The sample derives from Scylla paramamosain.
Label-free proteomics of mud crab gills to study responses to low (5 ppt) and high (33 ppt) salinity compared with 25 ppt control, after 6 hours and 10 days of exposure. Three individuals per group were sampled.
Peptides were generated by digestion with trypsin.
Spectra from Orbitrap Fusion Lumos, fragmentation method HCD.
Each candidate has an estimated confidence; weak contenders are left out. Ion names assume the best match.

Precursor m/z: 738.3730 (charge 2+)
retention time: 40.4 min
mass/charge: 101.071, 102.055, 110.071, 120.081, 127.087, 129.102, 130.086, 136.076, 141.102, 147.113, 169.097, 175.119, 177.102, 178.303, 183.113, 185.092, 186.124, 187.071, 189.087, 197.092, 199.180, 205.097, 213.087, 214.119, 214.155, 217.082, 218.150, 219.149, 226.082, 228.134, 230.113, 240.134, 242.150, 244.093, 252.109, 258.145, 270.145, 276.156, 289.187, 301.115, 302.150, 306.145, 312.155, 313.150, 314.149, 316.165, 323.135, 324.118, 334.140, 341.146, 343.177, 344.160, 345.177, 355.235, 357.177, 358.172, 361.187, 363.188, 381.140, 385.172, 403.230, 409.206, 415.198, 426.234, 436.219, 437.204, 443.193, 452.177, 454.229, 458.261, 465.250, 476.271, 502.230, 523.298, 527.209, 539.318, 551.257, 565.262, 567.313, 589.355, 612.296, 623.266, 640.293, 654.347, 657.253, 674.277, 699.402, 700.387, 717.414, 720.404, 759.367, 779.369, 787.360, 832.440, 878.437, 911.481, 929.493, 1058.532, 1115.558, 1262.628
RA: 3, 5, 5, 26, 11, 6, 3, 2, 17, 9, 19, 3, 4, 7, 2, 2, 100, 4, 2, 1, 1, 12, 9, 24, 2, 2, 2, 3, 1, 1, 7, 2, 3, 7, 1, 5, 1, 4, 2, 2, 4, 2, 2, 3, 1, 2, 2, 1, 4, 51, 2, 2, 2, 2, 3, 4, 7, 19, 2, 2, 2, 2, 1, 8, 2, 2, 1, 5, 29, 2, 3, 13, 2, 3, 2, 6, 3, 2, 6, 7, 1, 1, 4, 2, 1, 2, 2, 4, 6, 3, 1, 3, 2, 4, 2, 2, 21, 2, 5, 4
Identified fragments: 147.113 y1 | 276.156 y2 | 363.188 y3 | 476.271 y4 | 589.355 y5 | 717.414 y6 | 832.440 y7 | 929.493 y8 | 465.250 y8(2+) | 1058.532 y9 | 1115.558 y10 | 1262.628 y11 | 214.119 b2 | 361.187 b3 | 129.102 y1-H2O | 130.086 y1-NH3 | 258.145 y2-H2O | 345.177 y3-H2O | 458.261 y4-H2O | 699.402 y6-H2O | 700.387 y6-NH3 | 911.481 y8-H2O | 197.092 b2-NH3 | 343.177 b3-H2O | 344.160 b3-NH3 | 186.124 a2 | 177.102 internal FG-CO | 185.092 internal PD-CO | 187.071 internal GE | 189.087 internal SE-CO | 205.097 internal FG | 213.087 internal PD | 214.155 internal QL-CO | 217.082 internal SE | 242.150 internal QL | 244.093 internal DQ | 334.140 internal FGE | 341.146 internal PDQ | 355.235 internal QLI | 357.177 internal DQL | 454.229 internal PDQL | 567.313 internal PDQLI | 654.347 internal PDQLIS | 101.071 imm Q | 102.055 imm E | 120.081 imm F
Potential peptides:
1. NVFGEPDQLISEK, 99%
Chemical formula: C65H102N16O23; Mass error: +0.7 ppm; Explained intensity: 71%; Bonds covered: 11 of 12; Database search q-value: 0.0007; Observed mass: 1474.731 Da